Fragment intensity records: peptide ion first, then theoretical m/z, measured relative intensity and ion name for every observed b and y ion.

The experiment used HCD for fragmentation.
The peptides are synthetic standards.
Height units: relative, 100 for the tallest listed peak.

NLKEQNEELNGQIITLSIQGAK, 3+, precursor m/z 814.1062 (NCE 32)
147.113 9 y1
218.150 3 y2
228.134 26 b2
275.171 21 y3
302.177 3 y6²⁺
356.229 7 b3
403.230 21 y4
428.712 4 b7²⁺
485.272 7 b4
493.233 10 b8²⁺
516.314 17 y5
549.775 7 b9²⁺
603.346 46 y6
606.796 3 b10²⁺
613.330 10 b5
635.307 19 b11²⁺
699.336 7 b12²⁺
716.430 34 y7
727.373 9 b6
755.878 7 b13²⁺
817.478 94 y8
856.416 10 b7
930.562 100 y9
985.458 30 b8
1043.646 40 y10
1098.543 12 b9
1171.704 2 y11
1212.585 5 b10
1228.726 10 y12
1269.607 6 b11
1342.769 7 y13
1397.666 6 b12
1510.750 3 b13

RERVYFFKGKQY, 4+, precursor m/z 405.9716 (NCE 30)
182.081 31 y1
221.630 11 b3²⁺
271.164 8 b4²⁺
286.151 4 b2
310.140 11 y2
312.179 3 y5²⁺
352.696 57 b5²⁺
376.210 3 b8³⁺
385.713 3 y6²⁺
395.217 25 b9³⁺
426.230 100 b6²⁺
437.916 61 b10³⁺
459.248 2 y7²⁺
480.602 30 b11³⁺
495.256 28 y4
499.764 75 b7²⁺
563.811 26 b8²⁺
592.322 11 b9²⁺
623.351 14 y5
656.370 27 b10²⁺
851.452 5 b6

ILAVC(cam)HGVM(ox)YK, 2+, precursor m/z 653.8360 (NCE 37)
147.113 17 y1
227.175 100 b2
298.213 46 b3
310.176 20 y2
375.684 10 y6²⁺
397.281 2 b4
455.699 18 y7²⁺
457.212 16 y3
505.233 9 y8²⁺
540.752 15 y9²⁺
556.280 7 y4
597.294 10 y10²⁺
613.301 34 y5
694.370 1 b6
750.360 28 y6
751.392 9 b7
850.460 6 b8
910.391 22 y7
997.496 3 b9
1009.459 11 y8
1080.496 19 y9
1193.581 4 y10

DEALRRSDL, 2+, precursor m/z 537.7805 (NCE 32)
132.102 15 y1
245.077 31 b2
247.129 5 y2
316.114 13 b3
323.685 3 y5²⁺
371.204 6 b6²⁺
414.720 22 b7²⁺
415.746 40 y7²⁺
472.233 99 b8²⁺
480.267 100 y8²⁺
490.262 6 y4

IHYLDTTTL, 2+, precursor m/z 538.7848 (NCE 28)
132.102 57 y1
233.150 100 y2
251.150 45 b2
321.666 2 b5²⁺
334.197 3 y3
372.190 3 b6²⁺
414.214 40 b3
435.245 1 y4
527.298 15 b4
642.325 33 b5
743.372 23 b6
826.419 60 y7
844.420 23 b7
945.468 12 b8

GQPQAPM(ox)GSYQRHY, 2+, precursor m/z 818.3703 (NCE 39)
182.081 16 y1
186.087 100 b2
283.140 22 b3
319.140 51 y2
411.199 8 b4
455.712 11 y7²⁺
475.241 27 y3
482.236 11 b5
529.230 14 y8²⁺
577.756 41 y9²⁺
603.300 22 y4
613.275 8 y10²⁺
725.830 8 y12²⁺
726.324 5 b7
766.363 22 y5
853.395 16 y6
910.417 73 y7
1057.452 11 y8
1154.505 46 y9
1225.542 16 y10
1353.600 3 y11

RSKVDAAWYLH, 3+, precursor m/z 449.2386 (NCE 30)
156.077 100 y1
236.156 8 b4²⁺
244.140 5 b2
269.161 26 y2
293.669 27 b5²⁺
309.655 3 y4²⁺
329.188 15 b6²⁺
364.706 8 b7²⁺
372.235 19 b3
432.224 23 y3
457.746 10 b8²⁺
471.304 13 b4
539.277 10 b9²⁺
586.331 17 b5
595.819 3 b10²⁺
618.303 23 y4
657.368 9 b6
689.341 17 y5
728.405 11 b7
760.378 10 y6
875.405 5 y7
914.484 8 b8
1077.548 6 b9

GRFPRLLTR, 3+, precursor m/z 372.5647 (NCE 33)
175.119 51 y1
214.130 28 b2
276.167 36 y2
307.680 39 b5²⁺
329.722 5 y5²⁺
361.198 43 b3
364.222 8 b6²⁺
378.248 70 y6²⁺
389.251 62 y3
420.764 12 b7²⁺
451.782 100 y7²⁺
471.288 9 b8²⁺
502.335 54 y4

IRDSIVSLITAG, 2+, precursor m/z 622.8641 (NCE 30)
147.076 17 y2
248.124 34 y3
342.706 2 b6²⁺
361.208 6 y4
386.222 10 b7²⁺
442.764 18 b8²⁺
472.251 2 b4
499.306 5 b9²⁺
549.830 44 b10²⁺
585.336 8 b5
684.404 34 b6
771.436 45 b7
884.520 100 b8
997.604 73 b9
1098.652 15 b10

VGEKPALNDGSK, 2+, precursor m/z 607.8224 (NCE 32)
147.113 5 y1
157.097 8 b2
234.145 3 y2
286.140 7 b3
291.166 14 y3
401.209 4 y8²⁺
406.193 4 y4
414.235 3 b4
465.256 11 y9²⁺
520.236 6 y5
529.777 2 y10²⁺
558.288 13 y11²⁺
582.325 1 b6
633.320 6 y6
695.409 2 b7
704.357 6 y7
801.410 100 y8
924.479 4 b9
929.505 5 y9
1058.548 1 y10
1068.532 2 b11
1115.569 2 y11

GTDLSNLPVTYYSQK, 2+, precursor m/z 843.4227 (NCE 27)
147.113 1 y1
274.103 12 b3
275.171 1 y2
362.203 8 y3
387.187 5 b4
474.219 4 b5
493.253 1 y8²⁺
525.267 8 y4
588.262 3 b6
688.330 6 y5
701.346 12 b7
789.378 10 y6
888.446 2 y7
897.468 1 b9
985.499 100 y8
1098.583 13 y9
1212.626 13 y10
1299.658 19 y11
1412.742 1 y12

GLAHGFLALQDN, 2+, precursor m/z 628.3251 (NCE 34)
133.061 54 y1
171.113 4 b2
242.150 21 b3
248.088 37 y2
376.146 11 y3
379.209 14 b4
436.230 14 b5
489.230 3 y4
583.299 32 b6
696.383 43 b7
767.420 100 b8
880.504 38 b9
1008.562 12 b10
1123.589 4 b11